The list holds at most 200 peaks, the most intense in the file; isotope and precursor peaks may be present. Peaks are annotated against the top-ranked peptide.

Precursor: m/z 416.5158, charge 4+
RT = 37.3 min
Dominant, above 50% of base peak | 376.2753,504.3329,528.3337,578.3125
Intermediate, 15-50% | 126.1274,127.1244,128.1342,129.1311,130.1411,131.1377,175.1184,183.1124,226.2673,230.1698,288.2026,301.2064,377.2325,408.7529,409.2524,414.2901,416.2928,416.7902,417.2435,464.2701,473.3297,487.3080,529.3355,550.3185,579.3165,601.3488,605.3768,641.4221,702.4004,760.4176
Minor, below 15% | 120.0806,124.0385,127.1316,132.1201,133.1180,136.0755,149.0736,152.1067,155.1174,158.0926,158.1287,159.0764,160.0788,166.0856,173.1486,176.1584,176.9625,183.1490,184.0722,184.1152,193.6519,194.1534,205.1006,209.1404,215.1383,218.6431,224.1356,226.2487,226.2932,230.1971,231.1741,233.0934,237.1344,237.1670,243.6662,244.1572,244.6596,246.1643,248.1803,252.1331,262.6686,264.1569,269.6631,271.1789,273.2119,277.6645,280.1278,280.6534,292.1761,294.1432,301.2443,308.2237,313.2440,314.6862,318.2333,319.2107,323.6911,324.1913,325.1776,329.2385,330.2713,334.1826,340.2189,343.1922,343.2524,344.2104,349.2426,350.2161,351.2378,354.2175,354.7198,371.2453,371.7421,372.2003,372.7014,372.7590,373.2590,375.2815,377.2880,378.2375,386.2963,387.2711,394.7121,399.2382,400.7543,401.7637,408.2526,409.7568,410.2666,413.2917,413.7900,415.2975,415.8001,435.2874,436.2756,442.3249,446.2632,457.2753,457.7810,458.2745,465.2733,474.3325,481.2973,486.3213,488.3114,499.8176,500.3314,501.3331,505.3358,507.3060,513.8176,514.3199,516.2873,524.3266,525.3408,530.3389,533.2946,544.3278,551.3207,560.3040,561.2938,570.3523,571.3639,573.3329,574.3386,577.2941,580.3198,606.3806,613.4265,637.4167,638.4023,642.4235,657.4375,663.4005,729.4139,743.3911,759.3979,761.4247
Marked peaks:
175.1184	y1 +R
288.2026	y2 +L
387.2711	y3 +V
524.3266	y4 +H
262.6686	y4++
637.4167	y5 +L
319.2107	y5++
344.2104	b1 +(tmt)-N
351.2378	b2++ +K(tmt)
408.7529	b3++ +D
457.2753	b4++ +P
513.8176	b5++ +I
570.3523	b6++ +L
158.0926	y1-NH3
271.1789	y2-NH3
507.3060	y4-NH3
230.1698	tag ion
126.1274	reporter
127.1244	reporter
127.1316	reporter
128.1342	reporter
129.1311	reporter
130.1411	reporter
131.1377	reporter
231.1741	tag ion iso1
409.2524	b3++ iso1
409.7568	b3++ iso2
457.7810	b4++ iso1
514.3199	b5++ iso1
Best match: (tmt)-NK(tmt)DPILHVLR
Confidence: 90%
Monoisotopic mass: 1662.0347 Da
Cleavages seen: 9 of 9
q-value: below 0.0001
Source protein: Methyltransferase-like 26 (METTL26, Q96S19)
Observed mass: 1662.034 Da
Stretches of unproven order: none

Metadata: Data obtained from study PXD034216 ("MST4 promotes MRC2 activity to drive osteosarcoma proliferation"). Sample organism: Homo sapiens. Recorded for this sample: strain: SaOS-2; material: osteosarcoma cells; tmt mix: MST4 overexpression and empty vector control, three replicates each. Protein cleavage by trypsin. Acquisition details: instrument Orbitrap Fusion, fragmentation HCD.